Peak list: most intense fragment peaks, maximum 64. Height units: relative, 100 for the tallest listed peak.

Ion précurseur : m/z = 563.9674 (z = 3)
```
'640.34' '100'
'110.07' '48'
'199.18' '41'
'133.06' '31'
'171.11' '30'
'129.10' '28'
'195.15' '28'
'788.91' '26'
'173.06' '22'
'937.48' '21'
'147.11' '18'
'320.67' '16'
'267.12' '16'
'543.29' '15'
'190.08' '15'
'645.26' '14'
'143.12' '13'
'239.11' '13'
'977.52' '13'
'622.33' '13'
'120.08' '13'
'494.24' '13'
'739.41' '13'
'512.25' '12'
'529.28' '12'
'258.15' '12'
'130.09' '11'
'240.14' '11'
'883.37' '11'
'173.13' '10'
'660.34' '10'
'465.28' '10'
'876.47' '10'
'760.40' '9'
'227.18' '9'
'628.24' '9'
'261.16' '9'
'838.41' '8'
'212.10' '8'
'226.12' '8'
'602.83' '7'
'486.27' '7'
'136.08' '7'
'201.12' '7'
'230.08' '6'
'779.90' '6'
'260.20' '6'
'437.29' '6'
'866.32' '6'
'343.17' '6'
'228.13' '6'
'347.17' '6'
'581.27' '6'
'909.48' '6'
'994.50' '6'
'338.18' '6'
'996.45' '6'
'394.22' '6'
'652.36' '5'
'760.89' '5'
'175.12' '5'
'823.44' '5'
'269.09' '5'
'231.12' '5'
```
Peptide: IGSLDNITHVPGGGN[-17.0265]KK, 70%
Fragment ions: [(147.11, "y(1)"), (543.29, "y(6)"), (640.34, "y(7)"), (320.67, "y(7)^2+"), (739.41, "y(8)"), (876.47, "y(9)"), (977.52, "y(10)"), (660.34, "y(13)^2+"), (760.40, "y(15)^2+"), (788.91, "y(16)^2+"), (171.11, "b(2)"), (258.15, "b(3)"), (602.83, "b(12)^2+"), (129.10, "y(1)-H2O"), (130.09, "y(1)-NH3"), (779.90, "y(16)-H2O^2+"), (240.14, "b(3)-H2O"), (622.33, "b(13)-H2O^2+"), (143.12, "a(2)"), (173.13, "SL-CO internal"), (201.12, "SL internal"), (212.10, "PGG internal"), (226.12, "N[-17.0265]K internal"), (228.13, "NI internal"), (230.08, "DN internal"), (239.11, "TH internal"), (269.09, "GGGN[-17.0265] internal"), (338.18, "THV internal"), (494.24, "PGGGN[-17.0265]K internal"), (110.07, "imm(H)")]

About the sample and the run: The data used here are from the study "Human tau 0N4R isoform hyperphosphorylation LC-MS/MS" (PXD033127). The sample was prepared from Homo sapiens. Sample conditions: material: recombinant tau 0N4R protein; genotype: wild type tau; treatment: PKA then GSK-3beta phosphorylation. enzyme=trypsin. Tandem mass spectra were obtained on Q Exactive.